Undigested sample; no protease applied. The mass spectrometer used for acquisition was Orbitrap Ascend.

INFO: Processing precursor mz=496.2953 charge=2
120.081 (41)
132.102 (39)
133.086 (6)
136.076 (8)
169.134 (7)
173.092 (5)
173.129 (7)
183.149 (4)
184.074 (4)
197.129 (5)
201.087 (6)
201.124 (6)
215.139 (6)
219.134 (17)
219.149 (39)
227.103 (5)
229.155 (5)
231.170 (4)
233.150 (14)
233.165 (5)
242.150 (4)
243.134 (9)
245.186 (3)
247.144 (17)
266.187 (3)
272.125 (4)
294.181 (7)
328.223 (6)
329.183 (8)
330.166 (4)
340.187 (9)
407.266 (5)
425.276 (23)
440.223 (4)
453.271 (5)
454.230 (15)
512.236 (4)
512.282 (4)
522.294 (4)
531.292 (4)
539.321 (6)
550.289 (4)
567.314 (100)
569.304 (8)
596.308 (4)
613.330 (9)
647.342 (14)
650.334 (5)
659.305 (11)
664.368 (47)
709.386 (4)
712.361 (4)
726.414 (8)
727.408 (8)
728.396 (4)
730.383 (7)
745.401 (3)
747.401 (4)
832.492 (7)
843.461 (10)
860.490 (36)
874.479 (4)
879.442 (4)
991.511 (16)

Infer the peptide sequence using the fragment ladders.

Neutral precursor mass: 990.576 Da, from m/z 496.2953 at charge 2+.

For the y series, read from the C-terminus and start from water plus a proton (19.018):
y1 132.102: +113.084 = L/I
y2 231.170: +99.068 = V
y3 328.223: +97.053 = P
y4 425.276: +97.053 = P
y5 539.321: +114.045 = N
Last y -> MH+ (whole peptide): 452.26 = a gap, not read here

b fragments, read from the N-terminus, starting with one proton (1.007):
b ion 340.187: +339.180 = a gap, not read here
b ion 453.271: +113.084 = L/I
b ion 567.314: +114.043 = N
b ion 664.368: +97.054 = P
b ion 860.490: +196.122 = possibly P + V (order not shown)
MH+ less water exceeds the last b ion by 113.08, corresponding to L/I

Sequence with mass gaps: <339.180>LNPPVL. Read L as L or I.

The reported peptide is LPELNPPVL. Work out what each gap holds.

Gap 339.180 -> LPE (339.179)
Its calculated mass is 990.575 Da, and the precursor gives 990.576.

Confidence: 98%
What each peak is:
132.102 → y1
169.134 → internal PV-CO
183.149 → a2
197.129 → internal PV
215.139 → internal EL-CO
227.103 → internal PE
231.170 → y2
243.134 → internal EL
294.181 → internal PPV
328.223 → y3
340.187 → b3
407.266 → y4-H2O
425.276 → y4
453.271 → b4
454.230 → internal PELN
522.294 → y5-NH3
539.321 → y5
550.289 → b5-NH3
567.314 → b5
647.342 → b6-NH3
664.368 → b6
832.492 → a8
843.461 → b8-NH3
860.490 → b8